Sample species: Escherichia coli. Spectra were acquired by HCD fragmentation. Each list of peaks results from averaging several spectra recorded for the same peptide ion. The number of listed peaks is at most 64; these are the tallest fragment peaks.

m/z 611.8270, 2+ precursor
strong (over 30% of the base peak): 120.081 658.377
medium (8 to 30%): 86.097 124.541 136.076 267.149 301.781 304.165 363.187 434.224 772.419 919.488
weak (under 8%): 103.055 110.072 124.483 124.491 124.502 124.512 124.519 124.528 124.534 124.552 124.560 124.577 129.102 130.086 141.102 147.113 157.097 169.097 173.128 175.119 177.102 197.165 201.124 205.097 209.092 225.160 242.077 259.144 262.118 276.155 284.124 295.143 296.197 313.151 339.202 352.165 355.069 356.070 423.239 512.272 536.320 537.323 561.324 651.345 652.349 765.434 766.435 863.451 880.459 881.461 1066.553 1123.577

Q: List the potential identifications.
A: VGFFNPI(+14.02)ASEK
Confidence in the match: confident, 99%
Alternatives: none close

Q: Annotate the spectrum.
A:
147.113  y1
276.155  y2
363.187  y3
434.224  y4
561.324  y5
658.377  y6
772.419  y7
919.488  y8
1066.553  y9
1123.577  y10
157.097  b2
304.165  b3
130.086  y1-NH3
129.102  a2
177.102  GF-CO internal
197.165  PI(+14.02)-CO internal
205.097  GF internal
225.160  PI(+14.02) internal
262.118  FN internal
267.149  FF-CO internal
295.143  FF internal
296.197  PI(+14.02)A internal
339.202  NPI(+14.02) internal
352.165  GFF internal
512.272  PI(+14.02)ASE internal
86.097  immonium L/I
120.081  immonium F

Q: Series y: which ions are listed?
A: y1, y2, y3, y4, y5, y6, y7, y8, y9 and y10.